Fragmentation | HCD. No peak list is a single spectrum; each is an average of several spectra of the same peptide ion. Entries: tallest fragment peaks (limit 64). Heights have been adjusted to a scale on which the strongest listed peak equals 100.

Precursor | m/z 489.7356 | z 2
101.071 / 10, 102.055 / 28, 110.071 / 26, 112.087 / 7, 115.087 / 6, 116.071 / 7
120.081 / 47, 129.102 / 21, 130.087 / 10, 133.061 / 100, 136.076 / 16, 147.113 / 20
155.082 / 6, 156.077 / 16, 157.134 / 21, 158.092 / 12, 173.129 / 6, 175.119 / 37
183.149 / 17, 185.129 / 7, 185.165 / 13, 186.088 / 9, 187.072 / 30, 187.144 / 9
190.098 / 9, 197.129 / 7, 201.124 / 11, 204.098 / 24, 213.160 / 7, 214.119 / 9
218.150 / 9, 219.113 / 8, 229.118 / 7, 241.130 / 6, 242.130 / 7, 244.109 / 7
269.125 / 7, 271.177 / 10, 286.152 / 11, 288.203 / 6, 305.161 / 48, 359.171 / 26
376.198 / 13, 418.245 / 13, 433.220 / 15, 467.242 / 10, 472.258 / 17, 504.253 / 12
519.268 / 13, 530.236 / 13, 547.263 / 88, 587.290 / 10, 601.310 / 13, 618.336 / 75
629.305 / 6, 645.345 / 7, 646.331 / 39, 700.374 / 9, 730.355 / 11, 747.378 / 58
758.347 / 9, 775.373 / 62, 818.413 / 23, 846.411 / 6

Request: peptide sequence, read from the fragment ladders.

The neutral mass is 977.457 Da for the 2+ precursor at m/z 489.7356.

b series, N-terminal end first, starting from the mass of a proton (1.007):
b2 286.152: +285.145 = possibly E + R, or V + W
b3 433.220: +147.068 = F
b4 547.263: +114.043 = N
b5 646.331: +99.068 = V
b6 775.373: +129.042 = E
b7 846.411: +71.038 = A
How far from the last b ion to MH+ minus water? 114.04 = N

These steps get as far as [285.145 Da]FNVEAN, leaving the gaps open.

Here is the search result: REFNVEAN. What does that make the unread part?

Gap 285.145 -> RE (285.144)
The whole peptide comes to 977.457 Da, against 977.457 measured.

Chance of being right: 0.99
Labelled peaks: 133.061 (y1+) | 204.098 (y2+) | 286.152 (b2+) | 433.220 (b3+) | 547.263 (b4+) | 646.331 (b5+) | 775.373 (b6+) | 846.411 (b7+) | 186.088 (y2-H2O+) | 187.072 (y2-NH3+) | 269.125 (b2-NH3+) | 530.236 (b4-NH3+) | 629.305 (b5-NH3+) | 758.347 (b6-NH3+) | 519.268 (a4+) | 618.336 (a5+) | 747.378 (a6+) | 818.413 (a7+) | 102.055 (immonium E) | 112.087 (immonium R-NH3) | 120.081 (immonium F)